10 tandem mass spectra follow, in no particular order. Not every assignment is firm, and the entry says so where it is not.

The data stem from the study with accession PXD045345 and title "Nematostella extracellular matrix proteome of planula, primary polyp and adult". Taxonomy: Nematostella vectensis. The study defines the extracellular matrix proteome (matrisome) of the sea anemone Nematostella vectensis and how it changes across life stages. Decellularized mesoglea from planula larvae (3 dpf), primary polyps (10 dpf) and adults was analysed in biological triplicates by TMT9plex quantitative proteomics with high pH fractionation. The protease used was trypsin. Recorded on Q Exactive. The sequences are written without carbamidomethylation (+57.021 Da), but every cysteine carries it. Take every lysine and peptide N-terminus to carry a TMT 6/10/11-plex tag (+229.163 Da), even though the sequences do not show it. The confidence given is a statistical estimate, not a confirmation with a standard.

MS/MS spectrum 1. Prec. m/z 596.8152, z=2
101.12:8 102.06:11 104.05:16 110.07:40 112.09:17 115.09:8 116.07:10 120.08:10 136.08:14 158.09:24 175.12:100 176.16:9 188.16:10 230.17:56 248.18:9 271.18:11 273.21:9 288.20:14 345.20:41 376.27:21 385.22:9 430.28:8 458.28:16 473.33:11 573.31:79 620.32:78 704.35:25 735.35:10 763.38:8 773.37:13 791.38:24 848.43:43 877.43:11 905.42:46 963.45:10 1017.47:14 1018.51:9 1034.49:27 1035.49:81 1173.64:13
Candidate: DLDMSNLR (prob. 99%)
Chemical formula: C46[13C]4H86N13[15N]O17S | Precursor error: +3.2 ppm | Precursor neutral mass: 1191.616 Da
Fragment annotation: 104.05 is immonium M, 112.09 is immonium R-NH3, 158.09 is y1-NH3, 175.12 is y1, 230.17 is intact tag, 271.18 is y2-NH3, 288.20 is y2, 345.20 is b1, 385.22 is y3-NH3, 430.28 is a2, 458.28 is b2, 573.31 is b3, 620.32 is y5, 704.35 is b4, 735.35 is y6, 763.38 is a5, 773.37 is b5-H2O, 791.38 is b5, 848.43 is y7, 877.43 is a6, 905.42 is b6, 1018.51 is b7

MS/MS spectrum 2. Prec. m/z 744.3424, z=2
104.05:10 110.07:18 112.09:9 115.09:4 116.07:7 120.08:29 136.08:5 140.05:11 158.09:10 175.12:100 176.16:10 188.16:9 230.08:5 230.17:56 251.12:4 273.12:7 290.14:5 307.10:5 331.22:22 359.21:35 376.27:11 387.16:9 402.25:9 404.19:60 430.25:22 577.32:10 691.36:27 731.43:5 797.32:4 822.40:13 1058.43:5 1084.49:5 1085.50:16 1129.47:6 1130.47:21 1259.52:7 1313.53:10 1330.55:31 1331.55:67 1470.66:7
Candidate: EAFNMFDNDR (prob. 99%)
Chemical formula: C61[13C]4H95N16[15N]O21S | Precursor error: -0.8 ppm | Precursor neutral mass: 1486.670 Da
Fragment annotation: 104.05 is immonium M, 112.09 is immonium R-NH3, 120.08 is immonium F, 158.09 is y1-NH3, 175.12 is y1, 230.08 is internal DN, 230.17 is intact tag, 273.12 is y2-NH3, 290.14 is y2, 331.22 is a1, 359.21 is b1, 387.16 is y3-NH3, 402.25 is a2, 404.19 is y3, 430.25 is b2, 577.32 is b3, 691.36 is b4, 797.32 is y6, 822.40 is b5, 1058.43 is y8, 1084.49 is b7, 1129.47 is y9

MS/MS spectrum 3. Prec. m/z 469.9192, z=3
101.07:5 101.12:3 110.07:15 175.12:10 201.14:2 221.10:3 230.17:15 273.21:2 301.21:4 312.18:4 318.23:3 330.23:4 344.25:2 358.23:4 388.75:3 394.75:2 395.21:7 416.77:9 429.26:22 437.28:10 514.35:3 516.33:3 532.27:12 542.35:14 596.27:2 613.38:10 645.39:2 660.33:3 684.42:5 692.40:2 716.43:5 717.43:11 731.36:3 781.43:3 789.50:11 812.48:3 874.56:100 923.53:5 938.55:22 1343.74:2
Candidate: AQLAAQHM(+15.99)HR (prob. 99%)
Chemical formula: C56[13C]4H99N20[15N]O16S | Precursor error: -3.3 ppm | Precursor neutral mass: 1406.736 Da
Fragment annotation: 101.07 is immonium Q, 110.07 is immonium H, 175.12 is y1, 230.17 is intact tag, 273.21 is a1, 301.21 is b1, 312.18 is y2, 395.21 is y3-CH4SO, 429.26 is b2, 514.35 is a3, 532.27 is y4-CH4SO, 542.35 is b3, 596.27 is y4, 613.38 is b4, 660.33 is y5-CH4SO, 684.42 is b5, 731.36 is y6-CH4SO, 812.48 is b6

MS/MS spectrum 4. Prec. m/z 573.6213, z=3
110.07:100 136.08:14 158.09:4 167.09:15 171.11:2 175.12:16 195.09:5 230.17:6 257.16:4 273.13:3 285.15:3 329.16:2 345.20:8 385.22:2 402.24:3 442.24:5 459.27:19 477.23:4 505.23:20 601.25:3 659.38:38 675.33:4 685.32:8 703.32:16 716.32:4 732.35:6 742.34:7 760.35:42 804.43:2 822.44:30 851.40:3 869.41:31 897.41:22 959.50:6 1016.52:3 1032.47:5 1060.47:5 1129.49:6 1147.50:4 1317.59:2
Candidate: DCPTGHYSIGGGIR (prob. 99%)
Chemical formula: C70[13C]4H116N21[15N]O23S | Precursor error: +0.7 ppm | Precursor neutral mass: 1717.842 Da
Fragment annotation: 110.07 is immonium H, 136.08 is immonium Y, 158.09 is y1-NH3, 167.09 is internal GH-CO, 171.11 is internal IG, 175.12 is y1, 195.09 is internal GH, 230.17 is intact tag, 285.15 is internal IGGG, 345.20 is b1, 385.22 is y4-NH3, 402.24 is y4, 442.24 is y5-NH3, 459.27 is y5, 477.23 is a2, 505.23 is b2, 659.38 is y7, 675.33 is a4, 685.32 is b4-H2O, 703.32 is b4, 732.35 is a5, 742.34 is b5-H2O, 760.35 is b5, 804.43 is y8-H2O, 822.44 is y8, 869.41 is a6, 897.41 is b6, 959.50 is y9, 1016.52 is y10, 1032.47 is a7, 1060.47 is b7, 1129.49 is b8-H2O, 1147.50 is b8, 1317.59 is b10

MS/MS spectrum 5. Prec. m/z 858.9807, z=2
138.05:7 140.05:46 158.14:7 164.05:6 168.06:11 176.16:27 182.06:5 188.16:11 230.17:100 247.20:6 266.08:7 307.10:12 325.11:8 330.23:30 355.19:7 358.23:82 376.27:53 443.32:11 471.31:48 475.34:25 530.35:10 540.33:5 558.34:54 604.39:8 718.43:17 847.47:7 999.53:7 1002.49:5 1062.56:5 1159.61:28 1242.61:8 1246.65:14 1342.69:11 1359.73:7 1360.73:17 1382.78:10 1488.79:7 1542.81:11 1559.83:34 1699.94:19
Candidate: QLSPSQENEVK (prob. 99%)
Chemical formula: C68[13C]8H127N17[15N]2O25 | Precursor error: +0.5 ppm | Precursor neutral mass: 1715.947 Da
Fragment annotation: 230.17 is intact tag, 330.23 is a1, 358.23 is b1, 376.27 is y1, 443.32 is a2, 471.31 is b2, 475.34 is y2, 530.35 is a3, 540.33 is b3-H2O, 558.34 is b3, 604.39 is y3, 718.43 is y4, 847.47 is y5, 999.53 is b7, 1062.56 is y7, 1159.61 is y8, 1242.61 is b9, 1246.65 is y9, 1359.73 is y10

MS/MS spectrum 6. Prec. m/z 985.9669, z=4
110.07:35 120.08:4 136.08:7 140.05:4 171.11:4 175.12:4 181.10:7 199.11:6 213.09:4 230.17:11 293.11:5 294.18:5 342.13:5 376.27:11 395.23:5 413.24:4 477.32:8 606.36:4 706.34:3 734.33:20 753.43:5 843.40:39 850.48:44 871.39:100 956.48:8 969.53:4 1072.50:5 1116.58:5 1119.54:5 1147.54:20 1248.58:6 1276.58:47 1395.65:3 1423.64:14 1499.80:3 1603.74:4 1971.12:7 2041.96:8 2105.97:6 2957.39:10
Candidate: NTCEHIYEFPTLTPDEMQEM(+15.99)IEHPFETK (prob. 45%) / NTCEHIYEFPTLTPDEM(+15.99)QEMIEHPFETK (prob. 45%)
Positional isomers that this scan does not fully resolve.
Precursor neutral mass: 3939.838 Da
Fragment annotation, assuming the first: 110.07 is immonium H, 120.08 is immonium F, 136.08 is immonium Y, 171.11 is internal PT-CO, 181.10 is internal PT-H2O, 199.11 is internal PT, 213.09 is internal PD, 230.17 is intact tag, 293.11 is internal YE, 342.13 is internal PDE, 376.27 is y1, 413.24 is internal PTLT, 477.32 is y2, 606.36 is y3, 706.34 is a4, 734.33 is b4, 753.43 is y4, 843.40 is a5, 850.48 is y5, 871.39 is b5, 969.53 is y6-H2O, 1116.58 is y7, 1119.54 is a7, 1147.54 is b7, 1248.58 is a8, 1276.58 is b8, 1395.65 is a9, 1423.64 is b9, 1603.74 is b11-H2O, 2041.96 is y15-CH4SO, 2105.97 is y15

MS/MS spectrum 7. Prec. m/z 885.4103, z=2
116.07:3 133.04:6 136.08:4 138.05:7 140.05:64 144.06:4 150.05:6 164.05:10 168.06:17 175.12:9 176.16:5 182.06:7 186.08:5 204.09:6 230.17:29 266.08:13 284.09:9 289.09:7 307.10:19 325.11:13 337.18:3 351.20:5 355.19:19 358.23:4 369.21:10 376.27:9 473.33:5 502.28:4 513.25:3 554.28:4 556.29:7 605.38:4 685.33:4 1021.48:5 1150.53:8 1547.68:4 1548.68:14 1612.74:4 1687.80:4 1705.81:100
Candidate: GAM(+15.99)DEWQASTCLR (prob. 90%)
Chemical formula: C70[13C]4H117N20[15N]O25S2 | Precursor error: -0.8 ppm | Precursor neutral mass: 1768.806 Da
Fragment annotation: 133.04 is immonium C(cam), 175.12 is y1, 230.17 is intact tag, 358.23 is b2, 556.29 is b4-CH4SO, 685.33 is b5-CH4SO, 1021.48 is y8, 1150.53 is y9

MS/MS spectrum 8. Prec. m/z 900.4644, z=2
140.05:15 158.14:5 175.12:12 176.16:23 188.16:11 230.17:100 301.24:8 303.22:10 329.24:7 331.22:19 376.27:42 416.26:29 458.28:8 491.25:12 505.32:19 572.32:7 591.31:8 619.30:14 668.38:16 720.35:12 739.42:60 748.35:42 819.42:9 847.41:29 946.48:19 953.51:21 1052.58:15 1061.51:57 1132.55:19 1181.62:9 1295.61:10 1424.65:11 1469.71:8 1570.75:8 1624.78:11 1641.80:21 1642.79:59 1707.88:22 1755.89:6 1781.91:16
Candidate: TCQEVVDAYEK (prob. 99%)
Chemical formula: C72[13C]8H128N16[15N]2O26S | Precursor error: -1.9 ppm | Precursor neutral mass: 1798.914 Da
Fragment annotation: 230.17 is intact tag, 303.22 is a1, 331.22 is b1, 376.27 is y1, 491.25 is b2, 505.32 is y2, 591.31 is y8^2+, 619.30 is b3, 668.38 is y3, 720.35 is a4, 739.42 is y4, 748.35 is b4, 819.42 is a5, 847.41 is b5, 946.48 is b6, 953.51 is y6, 1052.58 is y7, 1061.51 is b7, 1132.55 is b8, 1181.62 is y8, 1295.61 is b9, 1424.65 is b10, 1469.71 is y10

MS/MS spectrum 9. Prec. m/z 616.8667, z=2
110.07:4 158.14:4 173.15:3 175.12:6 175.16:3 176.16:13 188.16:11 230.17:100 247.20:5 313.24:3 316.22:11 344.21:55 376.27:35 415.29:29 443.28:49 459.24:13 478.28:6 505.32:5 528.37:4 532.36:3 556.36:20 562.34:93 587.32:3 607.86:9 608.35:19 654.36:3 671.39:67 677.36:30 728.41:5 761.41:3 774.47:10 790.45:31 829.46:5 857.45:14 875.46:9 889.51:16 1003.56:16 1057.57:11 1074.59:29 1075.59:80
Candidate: NVIDGEK (prob. 99%)
Chemical formula: C48[13C]8H95N11[15N]2O17 | Precursor error: +0.9 ppm | Precursor neutral mass: 1231.719 Da
Fragment annotation: 230.17 is intact tag, 316.22 is a1, 344.21 is b1, 376.27 is y1, 415.29 is a2, 443.28 is b2, 505.32 is y2, 528.37 is a3, 556.36 is b3, 562.34 is y3, 607.86 is precursor-H2O^2+, 608.35 is precursor-NH3^2+, 654.36 is b4-NH3, 671.39 is b4, 677.36 is y4, 728.41 is b5, 790.45 is y5, 829.46 is a6, 857.45 is b6, 889.51 is y6

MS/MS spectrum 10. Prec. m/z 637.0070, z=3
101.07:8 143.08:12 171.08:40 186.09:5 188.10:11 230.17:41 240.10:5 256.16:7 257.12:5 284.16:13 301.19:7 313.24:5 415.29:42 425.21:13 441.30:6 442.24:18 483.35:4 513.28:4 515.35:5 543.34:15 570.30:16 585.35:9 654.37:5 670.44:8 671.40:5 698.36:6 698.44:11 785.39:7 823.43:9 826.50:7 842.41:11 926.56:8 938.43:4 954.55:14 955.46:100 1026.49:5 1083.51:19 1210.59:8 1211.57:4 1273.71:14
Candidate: GSPGDTGPQGAPGPAGK (prob. 50%) / SSGSSSSELRAEARVR as its M+1 isotope (prob. 5%)
The fragments do not clearly separate these candidates.
Precursor neutral mass: 1907.999 Da
Fragment annotation, assuming the first: 101.07 is immonium Q, 230.17 is intact tag, 415.29 is y2-H2O, 826.50 is y7, 1026.49 is b9, 1083.51 is b10